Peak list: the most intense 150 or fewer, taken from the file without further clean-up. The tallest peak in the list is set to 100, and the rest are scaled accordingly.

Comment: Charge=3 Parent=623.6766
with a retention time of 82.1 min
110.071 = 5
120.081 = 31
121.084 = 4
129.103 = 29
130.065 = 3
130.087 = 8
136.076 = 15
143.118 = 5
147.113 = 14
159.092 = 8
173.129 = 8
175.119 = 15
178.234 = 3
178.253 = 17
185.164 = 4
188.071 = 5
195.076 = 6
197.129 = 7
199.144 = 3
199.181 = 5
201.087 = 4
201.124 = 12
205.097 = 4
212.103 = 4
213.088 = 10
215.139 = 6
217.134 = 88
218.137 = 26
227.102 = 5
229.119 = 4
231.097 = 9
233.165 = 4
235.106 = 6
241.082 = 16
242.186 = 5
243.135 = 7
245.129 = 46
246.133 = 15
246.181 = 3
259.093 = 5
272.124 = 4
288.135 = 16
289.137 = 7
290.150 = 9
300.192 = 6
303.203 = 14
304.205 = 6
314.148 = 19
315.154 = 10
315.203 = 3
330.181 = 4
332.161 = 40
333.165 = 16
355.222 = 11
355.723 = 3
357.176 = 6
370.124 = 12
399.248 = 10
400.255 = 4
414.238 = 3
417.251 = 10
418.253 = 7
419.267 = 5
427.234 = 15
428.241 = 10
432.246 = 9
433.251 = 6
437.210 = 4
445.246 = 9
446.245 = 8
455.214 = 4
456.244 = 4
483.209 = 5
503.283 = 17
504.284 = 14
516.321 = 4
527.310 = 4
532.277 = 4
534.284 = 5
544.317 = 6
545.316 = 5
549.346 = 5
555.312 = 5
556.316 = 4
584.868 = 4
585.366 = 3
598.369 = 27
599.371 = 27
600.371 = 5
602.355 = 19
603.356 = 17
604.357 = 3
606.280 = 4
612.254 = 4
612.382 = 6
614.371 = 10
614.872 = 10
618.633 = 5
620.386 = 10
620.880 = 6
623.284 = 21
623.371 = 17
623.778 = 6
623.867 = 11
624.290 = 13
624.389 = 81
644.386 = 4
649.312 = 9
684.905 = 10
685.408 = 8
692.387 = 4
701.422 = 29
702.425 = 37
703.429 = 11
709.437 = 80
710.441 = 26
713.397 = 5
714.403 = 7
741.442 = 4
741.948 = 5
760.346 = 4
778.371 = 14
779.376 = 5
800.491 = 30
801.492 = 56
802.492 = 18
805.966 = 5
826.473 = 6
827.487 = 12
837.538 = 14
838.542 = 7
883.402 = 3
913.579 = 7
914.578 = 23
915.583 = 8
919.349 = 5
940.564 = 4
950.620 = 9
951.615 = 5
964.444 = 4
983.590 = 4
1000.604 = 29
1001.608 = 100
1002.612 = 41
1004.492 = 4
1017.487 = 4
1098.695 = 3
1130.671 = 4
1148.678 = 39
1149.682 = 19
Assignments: 175.119 = y1 +R | 612.382 = y5 | 709.437 = y6 +P | 355.222 = y6^2+ | 837.538 = y7 +K | 419.267 = y7^2+ | 950.620 = y8 +L | 549.346 = y9^2+ +F | 584.868 = y10^2+ +A | 620.386 = y11^2+ +A | 684.905 = y12^2+ +E | 741.442 = y13^2+ +L | 805.966 = y14^2+ +E | 259.093 = b2 +EE | 241.082 = b2-H2O | 370.124 = b3-H2O | 483.209 = b4-H2O | 612.254 = b5-H2O | 231.097 = a2 | 120.081 = imm(F) | 121.084 = imm(F) iso1 | 355.723 = y6^2+ iso1 | 585.366 = y10^2+ iso1 | 685.408 = y12^2+ iso1 | 710.441 = y6 iso1 | 741.948 = y13^2+ iso1 | 838.542 = y7 iso1
Matches:
1) EEELEAAFLKPPQIVR, 99%
Mods: none; Elemental formula: C85H137N21O26; Share of listed intensity explained: 17%; Cleavages seen: 11 of 15; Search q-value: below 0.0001; Source protein: ABC transporter related protein (Moth_0707, Q2RKL4); Protein positions: 526-541; Precursor neutral mass: 1868.008 Da; Order not shown by the fragments: P12-V15

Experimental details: Organism: Moorella thermoacetica ATCC 39073. Conditions of this sample: strain: ATCC 39073. Cleaved with trypsin. MS2 spectra: HCD, acquired on Orbitrap Fusion Lumos.